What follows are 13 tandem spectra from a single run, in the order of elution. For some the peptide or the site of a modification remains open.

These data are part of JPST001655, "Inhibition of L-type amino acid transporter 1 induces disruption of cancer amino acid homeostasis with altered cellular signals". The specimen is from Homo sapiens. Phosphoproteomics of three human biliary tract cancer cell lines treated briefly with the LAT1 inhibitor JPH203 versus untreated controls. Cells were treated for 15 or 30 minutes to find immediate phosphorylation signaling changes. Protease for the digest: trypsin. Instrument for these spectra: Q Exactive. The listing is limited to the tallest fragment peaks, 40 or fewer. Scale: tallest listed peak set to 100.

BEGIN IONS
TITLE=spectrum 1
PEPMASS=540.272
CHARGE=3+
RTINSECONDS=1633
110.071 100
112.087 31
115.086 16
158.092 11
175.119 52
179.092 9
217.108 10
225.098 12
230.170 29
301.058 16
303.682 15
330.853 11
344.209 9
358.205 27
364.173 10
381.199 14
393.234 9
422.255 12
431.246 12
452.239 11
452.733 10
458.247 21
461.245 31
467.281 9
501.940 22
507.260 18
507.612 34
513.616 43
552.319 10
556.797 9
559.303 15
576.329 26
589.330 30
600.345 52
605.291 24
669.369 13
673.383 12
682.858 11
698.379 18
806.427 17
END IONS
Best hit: (+229.16)-SGGQRHS(+79.97)PLSQR
Chance of being right: 0.99
Bonds covered: 5 of 11; Protein match: TANK-binding kinase 1-binding protein 1 (TBKBP1, A7MCY6); Observed mass: 1617.794 Da
What each peak is: 175.12 -> y1 | 600.35 -> y5 | 431.25 -> b3 | 559.30 -> b4 | 358.21 -> b5^2 | 158.09 -> y1-NH3 | 669.37 -> y6-H3PO4 | 806.43 -> y7-H3PO4 | 698.38 -> b5-NH3 | 461.25 -> b7-H3PO4^2 | 507.61 -> parent-H3PO4^3 | 110.07 -> H immonium | 112.09 -> R-NH3 immonium | 230.17 -> cleaved tag

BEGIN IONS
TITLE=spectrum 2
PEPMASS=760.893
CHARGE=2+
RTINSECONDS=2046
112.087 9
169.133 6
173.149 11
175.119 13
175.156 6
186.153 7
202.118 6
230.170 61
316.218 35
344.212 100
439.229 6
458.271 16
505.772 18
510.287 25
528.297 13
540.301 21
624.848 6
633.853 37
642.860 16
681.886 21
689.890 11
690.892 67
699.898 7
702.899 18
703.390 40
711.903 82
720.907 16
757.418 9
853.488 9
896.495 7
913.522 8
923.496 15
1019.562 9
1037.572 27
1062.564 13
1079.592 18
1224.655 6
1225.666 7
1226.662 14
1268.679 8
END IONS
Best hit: (+229.16)-NPS(+79.97)PTTRPVSR
Chance of being right: 0.85
Bonds covered: 4 of 10; Protein match: Cip1-interacting zinc finger protein (CIZ1, Q9ULV3); Observed mass: 1519.771 Da
What each peak is: 175.12 -> y1 | 458.27 -> y4 | 913.52 -> y8 | 344.21 -> b1 | 896.50 -> y8-NH3 | 1079.59 -> y10-H3PO4 | 540.30 -> y10-H3PO4^2 | 510.29 -> b3-H3PO4 | 624.85 -> b10-H3PO4^2 | 316.22 -> a1 | 711.90 -> parent-H3PO4^2 | 112.09 -> R-NH3 immonium | 230.17 -> cleaved tag

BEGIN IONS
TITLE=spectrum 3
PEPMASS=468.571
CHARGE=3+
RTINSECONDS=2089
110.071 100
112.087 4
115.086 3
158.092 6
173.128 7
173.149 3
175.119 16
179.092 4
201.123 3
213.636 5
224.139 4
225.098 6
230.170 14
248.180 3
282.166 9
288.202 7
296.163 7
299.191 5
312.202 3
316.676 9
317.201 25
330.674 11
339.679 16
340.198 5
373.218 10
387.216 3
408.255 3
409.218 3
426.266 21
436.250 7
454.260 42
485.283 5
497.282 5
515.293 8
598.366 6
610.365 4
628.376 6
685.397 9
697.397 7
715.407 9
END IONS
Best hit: (+229.16)-SHHSLASS(+79.97)LR
Chance of being right: 0.55
Alternatives: (+229.16)-SHHSLAS(+79.97)SLR 0.40
Positional isomers that this scan does not fully resolve.
Protein match: Segment polarity protein dishevelled homolog DVL-3 (DVL3, Q92997); Observed mass: 1402.691 Da
What each peak is for the leading candidate: 175.12 -> y1 | 288.20 -> y2 | 317.20 -> b1 | 454.26 -> b2 | 296.16 -> b3^2 | 339.68 -> b4^2 | 158.09 -> y1-NH3 | 515.29 -> y5-H3PO4 | 628.38 -> y6-H3PO4 | 715.41 -> y7-H3PO4 | 436.25 -> b2-H2O | 330.67 -> b4-H2O^2 | 387.22 -> b5-H2O^2 | 426.27 -> a2 | 173.13 -> internal SL-CO | 201.12 -> internal SL | 225.10 -> internal HS | 409.22 -> internal HSLA | 110.07 -> H immonium | 112.09 -> R-NH3 immonium | 230.17 -> cleaved tag

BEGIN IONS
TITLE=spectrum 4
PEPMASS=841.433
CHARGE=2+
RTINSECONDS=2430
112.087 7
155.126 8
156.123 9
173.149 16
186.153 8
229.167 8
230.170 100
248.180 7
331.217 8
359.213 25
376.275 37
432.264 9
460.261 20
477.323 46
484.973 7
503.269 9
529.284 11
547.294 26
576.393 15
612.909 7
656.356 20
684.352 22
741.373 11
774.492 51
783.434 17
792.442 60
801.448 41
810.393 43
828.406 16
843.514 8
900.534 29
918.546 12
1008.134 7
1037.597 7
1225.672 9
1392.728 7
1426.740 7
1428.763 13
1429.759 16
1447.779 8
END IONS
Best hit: (+229.16)-ETSHGS(+79.97)PTVTK(+229.16)
Chance of being right: 0.95
Bonds covered: 9 of 10; Protein match: Nuclear receptor coactivator 7 (NCOA7, Q8NI08); Observed mass: 1680.851 Da
What each peak is: 376.28 -> y1 | 477.32 -> y2 | 576.39 -> y3 | 774.49 -> y5 | 359.21 -> b1 | 460.26 -> b2 | 547.29 -> b3 | 684.35 -> b4 | 741.37 -> b5 | 843.51 -> y6-H3PO4 | 900.53 -> y7-H3PO4 | 1037.60 -> y8-H3PO4 | 1225.67 -> y10-H3PO4 | 529.28 -> b3-H2O | 810.39 -> b6-H3PO4 | 331.22 -> a1 | 432.26 -> a2 | 656.36 -> a4 | 792.44 -> parent-H3PO4^2 | 230.17 -> cleaved tag

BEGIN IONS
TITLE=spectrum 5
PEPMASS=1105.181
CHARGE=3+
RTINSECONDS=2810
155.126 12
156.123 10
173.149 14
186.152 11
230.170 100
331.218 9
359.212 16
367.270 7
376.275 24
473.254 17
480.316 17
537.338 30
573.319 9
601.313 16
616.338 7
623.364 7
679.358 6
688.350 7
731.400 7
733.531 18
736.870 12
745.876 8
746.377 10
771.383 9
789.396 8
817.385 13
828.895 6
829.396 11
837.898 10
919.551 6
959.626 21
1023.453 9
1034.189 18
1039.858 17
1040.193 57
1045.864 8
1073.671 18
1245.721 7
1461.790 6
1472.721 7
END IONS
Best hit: (+229.16)-ENQSEGK(+229.16)GS(+79.97)DS(+79.97)DSEGDNPEK(+229.16)K(+229.16)
Chance of being right: 0.55
Alternatives: (+229.16)-ENQSEGK(+229.16)GS(+79.97)DSDS(+79.97)EGDNPEK(+229.16)K(+229.16) 0.35
Positional isomers that this scan does not fully resolve.
Protein match: Vacuolar protein sorting-associated protein 4A (VPS4A, Q9UN37); Observed mass: 3312.521 Da
What each peak is for the leading candidate: 376.28 -> y1 | 733.53 -> y2 | 367.27 -> y2^2 | 959.63 -> y4 | 480.32 -> y4^2 | 1073.67 -> y5 | 537.34 -> y5^2 | 1245.72 -> y7 | 623.36 -> y7^2 | 1461.79 -> y9 | 731.40 -> y9^2 | 359.21 -> b1 | 473.25 -> b2 | 601.31 -> b3 | 688.35 -> b4 | 817.39 -> b5 | 616.34 -> b7^2 | 679.36 -> b9-H3PO4^2 | 736.87 -> b10-H3PO4^2 | 331.22 -> a1 | 573.32 -> a3 | 789.40 -> a5 | 230.17 -> cleaved tag

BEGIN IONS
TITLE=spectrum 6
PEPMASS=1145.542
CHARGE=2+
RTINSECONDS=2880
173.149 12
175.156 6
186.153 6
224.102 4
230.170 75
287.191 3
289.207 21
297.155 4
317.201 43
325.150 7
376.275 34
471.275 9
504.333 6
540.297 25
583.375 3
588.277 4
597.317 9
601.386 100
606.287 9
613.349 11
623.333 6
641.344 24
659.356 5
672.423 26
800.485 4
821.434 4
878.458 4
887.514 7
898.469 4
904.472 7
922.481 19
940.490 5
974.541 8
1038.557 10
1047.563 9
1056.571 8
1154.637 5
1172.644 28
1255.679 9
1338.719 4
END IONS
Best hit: (+229.16)-SPGSTPT(+79.97)T(+79.97)PTSSQAPQK(+229.16)
Chance of being right: 0.40
Alternatives: (+229.16)-SPGS(+79.97)TPTT(+79.97)PTSSQAPQK(+229.16) 0.25; (+229.16)-SPGST(+79.97)PTT(+79.97)PTSSQAPQK(+229.16) 0.20; (+229.16)-SPGSTPT(+79.97)TPT(+79.97)SSQAPQK(+229.16) 0.05
Positional isomers that this scan does not fully resolve.
Protein match: Nuclear pore complex protein Nup214 (NUP214, P35658); Observed mass: 2289.069 Da
What each peak is for the leading candidate: 376.28 -> y1 | 504.33 -> y2 | 601.39 -> y3 | 672.42 -> y4 | 800.49 -> y5 | 887.51 -> y6 | 974.54 -> y7 | 1172.64 -> y9 | 317.20 -> b1 | 471.28 -> b3 | 659.36 -> b5 | 583.38 -> y3-H2O | 1154.64 -> y9-H2O | 1255.68 -> y10-H3PO4 | 540.30 -> b4-H2O | 641.34 -> b5-H2O | 289.21 -> a1 | 297.16 -> internal QAP | 230.17 -> cleaved tag

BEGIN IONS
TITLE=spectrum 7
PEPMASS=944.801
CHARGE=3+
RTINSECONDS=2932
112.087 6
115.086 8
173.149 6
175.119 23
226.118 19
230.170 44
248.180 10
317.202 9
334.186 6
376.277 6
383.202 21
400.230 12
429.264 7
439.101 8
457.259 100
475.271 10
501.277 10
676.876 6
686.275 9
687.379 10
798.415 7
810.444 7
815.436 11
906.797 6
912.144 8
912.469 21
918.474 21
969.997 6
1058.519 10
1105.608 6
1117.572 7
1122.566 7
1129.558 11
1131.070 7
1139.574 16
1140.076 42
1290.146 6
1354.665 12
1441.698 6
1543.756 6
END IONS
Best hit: (+229.16)-SGT(+79.97)PPRQGSITSPQANEQSVTPQR
Chance of being right: 0.65
Alternatives: (+229.16)-SGTPPRQGS(+79.97)ITSPQANEQSVTPQR 0.10; (+229.16)-SGTPPRQGSIT(+79.97)SPQANEQSVTPQR 0.05; (+229.16)-SGTPPRQGSITS(+79.97)PQANEQSVTPQR 0.05
Positional isomers that this scan does not fully resolve.
Protein match: Serine/arginine repetitive matrix protein 2 (SRRM2, Q9UQ35); Observed mass: 2831.381 Da
What each peak is for the leading candidate: 175.12 -> y1 | 400.23 -> y3 | 501.28 -> y4 | 687.38 -> y6 | 815.44 -> y7 | 1058.52 -> y9 | 1129.56 -> y10 | 1354.67 -> y12 | 1441.70 -> y13 | 1139.57 -> y21^2 | 317.20 -> b1 | 383.20 -> y3-NH3 | 798.42 -> y7-NH3 | 1131.07 -> y21-NH3^2 | 457.26 -> b3-H3PO4 | 1117.57 -> b20-H3PO4^2 | 912.14 -> parent-H3PO4^3 | 226.12 -> internal PQ | 112.09 -> R-NH3 immonium | 230.17 -> cleaved tag | 1140.08 -> y21^2 13C

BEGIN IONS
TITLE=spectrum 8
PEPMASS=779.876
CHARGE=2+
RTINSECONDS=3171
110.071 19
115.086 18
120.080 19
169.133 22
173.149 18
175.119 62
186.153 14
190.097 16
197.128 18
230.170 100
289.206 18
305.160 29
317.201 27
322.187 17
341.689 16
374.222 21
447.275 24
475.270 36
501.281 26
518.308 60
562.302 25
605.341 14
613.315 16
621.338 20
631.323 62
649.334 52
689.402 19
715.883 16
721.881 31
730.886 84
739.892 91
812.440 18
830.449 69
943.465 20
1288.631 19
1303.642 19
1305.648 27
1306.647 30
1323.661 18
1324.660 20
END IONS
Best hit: (+229.16)-SGTSS(+79.97)PQSPVFR
Chance of being right: 0.70
Alternatives: (+229.16)-SGTSSPQS(+79.97)PVFR 0.25
Positional isomers that this scan does not fully resolve.
Protein match: Actin filament-associated protein 1 (AFAP1, Q8N556); Observed mass: 1557.737 Da
What each peak is for the leading candidate: 175.12 -> y1 | 322.19 -> y2 | 518.31 -> y4 | 605.34 -> y5 | 830.45 -> y7 | 317.20 -> b1 | 374.22 -> b2 | 475.27 -> b3 | 562.30 -> b4 | 305.16 -> y2-NH3 | 501.28 -> y4-NH3 | 812.44 -> y7-H2O | 631.32 -> b5-H3PO4 | 943.47 -> b8-H3PO4 | 289.21 -> a1 | 447.28 -> a3 | 730.89 -> parent-H3PO4^2 | 169.13 -> internal PV-CO | 197.13 -> internal PV | 120.08 -> F immonium | 230.17 -> cleaved tag

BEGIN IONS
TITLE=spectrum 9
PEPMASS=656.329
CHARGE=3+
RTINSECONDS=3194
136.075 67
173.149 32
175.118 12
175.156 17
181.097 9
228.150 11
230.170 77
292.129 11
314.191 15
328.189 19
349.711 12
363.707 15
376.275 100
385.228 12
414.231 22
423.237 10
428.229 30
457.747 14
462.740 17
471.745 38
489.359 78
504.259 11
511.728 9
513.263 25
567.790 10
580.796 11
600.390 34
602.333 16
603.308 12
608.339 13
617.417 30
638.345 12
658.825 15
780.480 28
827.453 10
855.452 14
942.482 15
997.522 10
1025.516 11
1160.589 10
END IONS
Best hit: (+229.16)-S(+79.97)RAEAESM(+15.99)YQIK(+229.16)
Chance of being right: 0.99
Bonds covered: 4 of 11; Protein match: Keratin, type II cytoskeletal 8 (KRT8, P05787); Observed mass: 1965.965 Da
What each peak is: 376.28 -> y1 | 489.36 -> y2 | 617.42 -> y3 | 780.48 -> y4 | 600.39 -> y3-NH3 | 997.52 -> y6-NH3 | 228.15 -> b2-H3PO4^2 | 328.19 -> b4-H3PO4^2 | 363.71 -> b5-H3PO4^2 | 855.45 -> b6-H3PO4 | 428.23 -> b6-H3PO4^2 | 942.48 -> b7-H3PO4 | 471.75 -> b7-H3PO4^2 | 511.73 -> b7-H2O^2 | 292.13 -> internal YQ | 136.08 -> Y immonium | 230.17 -> cleaved tag

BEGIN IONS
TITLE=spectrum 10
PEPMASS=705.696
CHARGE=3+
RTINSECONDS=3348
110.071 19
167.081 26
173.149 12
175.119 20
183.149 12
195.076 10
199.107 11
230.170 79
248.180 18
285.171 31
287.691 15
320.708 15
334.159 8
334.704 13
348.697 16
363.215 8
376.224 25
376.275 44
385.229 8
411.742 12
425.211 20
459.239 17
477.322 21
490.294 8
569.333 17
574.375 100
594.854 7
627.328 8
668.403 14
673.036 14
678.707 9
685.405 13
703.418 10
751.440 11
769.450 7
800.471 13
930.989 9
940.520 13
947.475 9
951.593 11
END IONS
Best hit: (+229.16)-RNS(+79.97)VTPLAS(+79.97)PEPTK(+229.16)
Chance of being right: 0.99
Bonds covered: 6 of 13; Protein match: 6-phosphofructo-2-kinase/fructose-2,6-bisphosphatase 3 (PFKFB3, Q16875); Observed mass: 2114.066 Da
What each peak is: 376.28 -> y1 | 477.32 -> y2 | 574.38 -> y3 | 287.69 -> y3^2 | 703.42 -> y4 | 800.47 -> y5 | 334.16 -> b3^2 | 685.41 -> y4-H2O | 940.52 -> y7-H3PO4 | 569.33 -> b3-H3PO4 | 285.17 -> b3-H3PO4^2 | 668.40 -> b4-H3PO4 | 334.70 -> b4-H3PO4^2 | 769.45 -> b5-H3PO4 | 385.23 -> b5-H3PO4^2 | 425.21 -> b5-H2O^2 | 490.29 -> b7-H3PO4^2 | 673.04 -> parent-H3PO4^3 | 199.11 -> internal TP | 230.17 -> cleaved tag

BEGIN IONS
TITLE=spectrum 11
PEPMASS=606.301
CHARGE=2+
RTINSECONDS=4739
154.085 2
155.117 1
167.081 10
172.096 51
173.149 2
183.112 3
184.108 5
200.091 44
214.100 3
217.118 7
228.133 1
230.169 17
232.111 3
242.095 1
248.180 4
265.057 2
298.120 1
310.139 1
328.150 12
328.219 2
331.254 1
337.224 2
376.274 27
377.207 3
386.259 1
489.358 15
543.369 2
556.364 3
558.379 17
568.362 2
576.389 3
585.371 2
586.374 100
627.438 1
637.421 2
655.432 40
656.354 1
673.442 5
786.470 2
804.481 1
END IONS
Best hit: (+42.01)-M(+15.99)PATPS(+79.97)LK(+229.16)
Chance of being right: 0.75
Alternatives: (+42.01)-M(+15.99)PAT(+79.97)PSLK(+229.16) 0.25
Positional isomers that this scan does not fully resolve.
Protein match: E3 ubiquitin-protein ligase TRIM15 (TRIM15, Q9C019); Observed mass: 1210.587 Da
What each peak is for the leading candidate: 376.27 -> y1 | 489.36 -> y2 | 656.35 -> y3 | 377.21 -> y4^2 | 558.38 -> y3-H3PO4 | 655.43 -> y4-H3PO4 | 328.22 -> y4-H3PO4^2 | 230.17 -> cleaved tag

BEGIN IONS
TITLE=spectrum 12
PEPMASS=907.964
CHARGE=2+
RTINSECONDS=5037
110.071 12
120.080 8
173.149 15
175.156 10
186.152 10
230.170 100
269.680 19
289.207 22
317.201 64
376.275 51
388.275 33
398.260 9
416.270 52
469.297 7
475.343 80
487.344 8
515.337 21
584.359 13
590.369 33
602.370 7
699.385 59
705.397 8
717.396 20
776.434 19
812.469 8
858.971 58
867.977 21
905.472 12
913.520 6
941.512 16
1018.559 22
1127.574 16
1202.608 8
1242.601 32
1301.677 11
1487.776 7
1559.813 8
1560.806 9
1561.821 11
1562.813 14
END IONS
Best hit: (+229.16)-SVVS(+79.97)DLEADDVK(+229.16)
Chance of being right: 0.99
Bonds covered: 10 of 11; Protein match: DNA topoisomerase 2-alpha (TOP2A, P11388); Observed mass: 1813.913 Da
What each peak is: 376.28 -> y1 | 475.34 -> y2 | 590.37 -> y3 | 705.40 -> y4 | 776.43 -> y5 | 905.47 -> y6 | 1018.56 -> y7 | 317.20 -> b1 | 416.27 -> b2 | 515.34 -> b3 | 1202.61 -> y9-H3PO4 | 1301.68 -> y10-H3PO4 | 398.26 -> b2-H2O | 584.36 -> b4-H3PO4 | 699.39 -> b5-H3PO4 | 812.47 -> b6-H3PO4 | 941.51 -> b7-H3PO4 | 1127.57 -> b9-H3PO4 | 1242.60 -> b10-H3PO4 | 289.21 -> a1 | 388.28 -> a2 | 487.34 -> a3 | 858.97 -> parent-H3PO4^2 | 230.17 -> cleaved tag

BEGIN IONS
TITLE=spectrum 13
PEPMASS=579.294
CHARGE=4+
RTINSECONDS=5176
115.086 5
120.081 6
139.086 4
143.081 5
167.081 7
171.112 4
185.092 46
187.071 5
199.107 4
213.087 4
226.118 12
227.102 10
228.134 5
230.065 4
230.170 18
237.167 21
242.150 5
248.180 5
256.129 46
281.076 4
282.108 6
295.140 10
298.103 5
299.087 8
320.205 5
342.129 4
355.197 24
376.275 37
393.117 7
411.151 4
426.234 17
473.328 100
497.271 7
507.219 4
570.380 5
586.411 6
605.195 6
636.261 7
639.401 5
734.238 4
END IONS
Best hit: (+42.01)-AAAVAAAGAGEPQS(+79.97)PDELLPK(+229.16)
Chance of being right: 0.90
Bonds covered: 8 of 20; Protein match: Mitochondrial import receptor subunit TOM22 homolog (TOMM22, Q9NS69); Observed mass: 2313.147 Da
What each peak is: 376.28 -> y1 | 473.33 -> y2 | 237.17 -> y2^2 | 586.41 -> y3 | 185.09 -> b2 | 256.13 -> b3 | 355.20 -> b4 | 426.23 -> b5 | 497.27 -> b6 | 167.08 -> b2-H2O | 228.13 -> a3 | 115.09 -> internal AA-CO | 143.08 -> internal AA | 171.11 -> internal AV | 187.07 -> internal GE | 199.11 -> internal EP-CO | 213.09 -> internal PD | 226.12 -> internal PQ | 227.10 -> internal EP | 242.15 -> internal AAV | 342.13 -> internal PDE | 393.12 -> internal PQS(+79.97) | 605.20 -> internal PQS(+79.97)PD | 734.24 -> internal PQS(+79.97)PDE | 230.17 -> cleaved tag